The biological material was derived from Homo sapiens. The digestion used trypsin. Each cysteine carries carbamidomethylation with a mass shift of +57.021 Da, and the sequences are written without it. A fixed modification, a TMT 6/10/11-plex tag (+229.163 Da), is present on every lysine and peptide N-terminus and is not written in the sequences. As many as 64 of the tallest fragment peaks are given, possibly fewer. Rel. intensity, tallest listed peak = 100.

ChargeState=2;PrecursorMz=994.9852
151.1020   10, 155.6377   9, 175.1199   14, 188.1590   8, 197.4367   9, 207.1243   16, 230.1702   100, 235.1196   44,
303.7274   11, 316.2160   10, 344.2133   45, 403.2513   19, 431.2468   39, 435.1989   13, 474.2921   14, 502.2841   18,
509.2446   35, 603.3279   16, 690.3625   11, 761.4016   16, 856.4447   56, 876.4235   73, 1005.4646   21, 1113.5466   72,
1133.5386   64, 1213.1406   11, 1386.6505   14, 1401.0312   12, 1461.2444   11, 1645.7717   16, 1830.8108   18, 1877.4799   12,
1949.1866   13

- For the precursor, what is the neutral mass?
  1987.956 Da, where the mass equals 2 times (m/z − 1.00728).

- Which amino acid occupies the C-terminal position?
  Arginine, written R.

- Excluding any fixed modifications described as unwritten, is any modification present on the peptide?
  The answer is no.

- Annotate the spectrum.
  - y1, 175.1199
- internal PH-CO, 207.1243
- intact tag, 230.1702
- internal PH, 235.1196
- a1, 316.2160
- b1, 344.2133
- a2, 403.2513
- b2, 431.2468
- y3-NH3, 435.1989
- a3, 474.2921
- b3, 502.2841
- y4, 509.2446
- b4, 603.3279
- b5, 690.3625
- b6, 761.4016
- y7, 856.4447
- b7, 876.4235
- b8, 1005.4646
- y9, 1113.5466
- b9, 1133.5386
- y12, 1386.6505
- y15, 1645.7717

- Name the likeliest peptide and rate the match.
  NSATSADEQPHIGNYR (confidence 0.99)

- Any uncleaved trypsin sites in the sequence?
  No site was missed.

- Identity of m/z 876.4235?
  Identity of m/z 876.4235: b7 - the first 7 residues (NSATSAD), charge 1+.

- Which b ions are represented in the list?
  b1, b2, b3, b4, b5, b6, b7, b8 and b9.